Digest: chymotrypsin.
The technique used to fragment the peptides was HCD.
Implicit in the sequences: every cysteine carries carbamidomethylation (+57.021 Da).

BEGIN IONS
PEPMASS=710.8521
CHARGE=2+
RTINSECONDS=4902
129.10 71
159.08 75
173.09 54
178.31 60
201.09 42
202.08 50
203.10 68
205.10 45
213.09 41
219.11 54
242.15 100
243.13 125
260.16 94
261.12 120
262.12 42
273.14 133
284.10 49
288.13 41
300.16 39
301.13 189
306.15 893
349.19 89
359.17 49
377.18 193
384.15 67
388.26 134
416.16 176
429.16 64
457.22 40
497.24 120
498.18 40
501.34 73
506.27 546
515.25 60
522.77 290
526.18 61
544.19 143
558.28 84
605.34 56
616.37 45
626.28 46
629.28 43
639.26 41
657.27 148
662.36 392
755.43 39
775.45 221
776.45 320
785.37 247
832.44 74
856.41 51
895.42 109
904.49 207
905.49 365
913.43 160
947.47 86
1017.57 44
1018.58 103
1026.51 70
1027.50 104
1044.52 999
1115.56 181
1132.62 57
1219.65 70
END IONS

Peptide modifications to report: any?
No modifications to list.

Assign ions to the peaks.
y2: 260.16
y3: 388.26
y4: 501.34
y5: 616.37
y7: 832.44
y8: 947.47
y9: 1044.52
y9++: 522.77
y10: 1115.56
y10++: 558.28
b2: 159.08
b3: 306.15
b4: 377.18
y2-H2O: 242.15
y2-NH3: 243.13
y9-H2O: 1026.51
y9-NH3: 1027.50
b3-H2O: 288.13
b4-H2O: 359.17
a4: 349.19
internal GF: 205.10
internal PD: 213.09
internal FA: 219.11
internal PDTD: 429.16
internal PDTDD: 544.19
internal PDTDDL: 657.27

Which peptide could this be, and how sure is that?
TGFAPDTDDLKQL
Match confidence: very high

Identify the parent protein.
Complement C3 (C3, P01024), residues 1409 to 1421.

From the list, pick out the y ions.
y2, y3, y4, y5, y7, y8, y9 and y10.